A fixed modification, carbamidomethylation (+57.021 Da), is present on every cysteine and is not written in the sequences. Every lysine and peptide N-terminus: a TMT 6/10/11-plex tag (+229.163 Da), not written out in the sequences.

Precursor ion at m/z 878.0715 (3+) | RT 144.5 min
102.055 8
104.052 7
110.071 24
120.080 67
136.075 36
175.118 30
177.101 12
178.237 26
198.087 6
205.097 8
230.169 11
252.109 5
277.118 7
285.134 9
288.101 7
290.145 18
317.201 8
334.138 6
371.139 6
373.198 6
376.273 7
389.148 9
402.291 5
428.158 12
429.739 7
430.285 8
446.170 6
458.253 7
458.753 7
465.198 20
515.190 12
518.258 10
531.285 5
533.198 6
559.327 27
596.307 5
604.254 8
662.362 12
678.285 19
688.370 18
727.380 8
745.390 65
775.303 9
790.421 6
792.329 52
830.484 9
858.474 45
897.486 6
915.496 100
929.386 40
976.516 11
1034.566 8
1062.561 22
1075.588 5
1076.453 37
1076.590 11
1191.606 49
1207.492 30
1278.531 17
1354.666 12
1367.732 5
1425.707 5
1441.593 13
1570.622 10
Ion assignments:
mz,ion
175.12,y(1)+
290.15,y(2)+
518.26,y(4)+
678.29,y(5)+
792.33,y(6)+
929.39,y(7)+
465.20,y(7)++
1076.45,y(8)+
1207.49,y(9)+
604.25,y(9)++
1278.53,y(10)+
1441.59,y(11)+
317.20,b(1)+
430.29,b(2)+
559.33,b(3)+
688.37,b(4)+
745.39,b(5)+
858.47,b(6)+
915.50,b(7)+
1062.56,b(8)+
1191.61,b(9)+
1354.67,b(10)+
1425.71,b(11)+
775.30,y(6)-NH3+
727.38,b(5)-H2O+
897.49,b(7)-H2O+
402.29,a(2)+
830.48,a(6)+
1034.57,a(8)+
177.10,internal GF-CO
205.10,internal GF
252.11,internal HN
277.12,internal FE
285.13,internal FH
334.14,internal GFE
371.14,internal CVE-H2O
389.15,internal CVE
102.06,Imm-E
104.05,Imm-M
110.07,Imm-H
120.08,Imm-F
136.08,Imm-Y
230.17,whole tag
Proposed sequence: SLEEGLGFEYAMFHNCVEDR (firm, 99%)
Modifications: only the fixed ones | Calculated mass: 2631.1937 Da | Precursor mass error: -0.4 ppm | Intensity explained: 84% | Cleavages seen: 18 of 19 | Protein match: Acyl-coenzyme A thioesterase THEM4 (THEM4, A0ABI7ZE61) | Protein positions: 173-192 | Species: Felis catus | Observed mass: 2631.193 Da

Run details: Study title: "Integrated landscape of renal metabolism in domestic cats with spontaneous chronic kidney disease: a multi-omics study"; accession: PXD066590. Sampled organism(s): Felis catus. Conditions of this sample: material: kidney cortex. enzyme=trypsin. Instrument used: Orbitrap Fusion Lumos.